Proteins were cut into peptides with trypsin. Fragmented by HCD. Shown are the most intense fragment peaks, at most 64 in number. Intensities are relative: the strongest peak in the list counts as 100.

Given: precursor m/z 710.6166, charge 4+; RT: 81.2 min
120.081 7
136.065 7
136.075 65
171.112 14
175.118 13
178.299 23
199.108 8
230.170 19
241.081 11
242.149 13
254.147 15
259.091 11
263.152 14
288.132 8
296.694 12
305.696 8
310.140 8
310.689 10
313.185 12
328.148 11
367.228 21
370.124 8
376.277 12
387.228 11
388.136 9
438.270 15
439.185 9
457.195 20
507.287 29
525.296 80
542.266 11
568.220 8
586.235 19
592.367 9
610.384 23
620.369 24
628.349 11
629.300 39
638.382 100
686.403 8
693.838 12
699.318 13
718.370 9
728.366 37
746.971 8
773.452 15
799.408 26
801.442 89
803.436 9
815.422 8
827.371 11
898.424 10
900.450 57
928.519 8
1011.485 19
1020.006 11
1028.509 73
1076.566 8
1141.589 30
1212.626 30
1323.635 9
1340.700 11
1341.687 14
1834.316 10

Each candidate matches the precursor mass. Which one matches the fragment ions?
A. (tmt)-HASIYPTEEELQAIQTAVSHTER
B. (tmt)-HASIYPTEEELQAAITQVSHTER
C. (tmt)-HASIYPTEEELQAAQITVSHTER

(tmt)-HASIYPTEEELQAIQTAVSHTER, listed as A.

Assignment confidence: very strong
What each peak is: y1 = 175.12, y4 = 542.27, y5 = 629.30, y6 = 728.37, y7 = 799.41, y8 = 900.45, y9 = 1028.51, y10 = 1141.59, y11 = 1212.63, y12 = 1340.70, y18^2 = 1020.01, b1 = 367.23, b2 = 438.27, b3 = 525.30, b3^2 = 263.15, b4 = 638.38, b5 = 801.44, b10^2 = 693.84, y9-NH3 = 1011.49, b3-H2O = 507.29, b3-H2O^2 = 254.15, b4-H2O = 620.37, b4-H2O^2 = 310.69, a4 = 610.38, a5 = 773.45, int. AV = 171.11, int. PT = 199.11, int. EE-H2O = 241.08, int. LQ = 242.15, int. EE = 259.09, int. PTE-H2O = 310.14, int. LQA = 313.19, int. PTE = 328.15, int. EEE-H2O = 370.12, int. EEE = 388.14, int. PTEEE = 586.24, int. PTEEEL = 699.32, imm(Y) = 136.08, tag ion = 230.17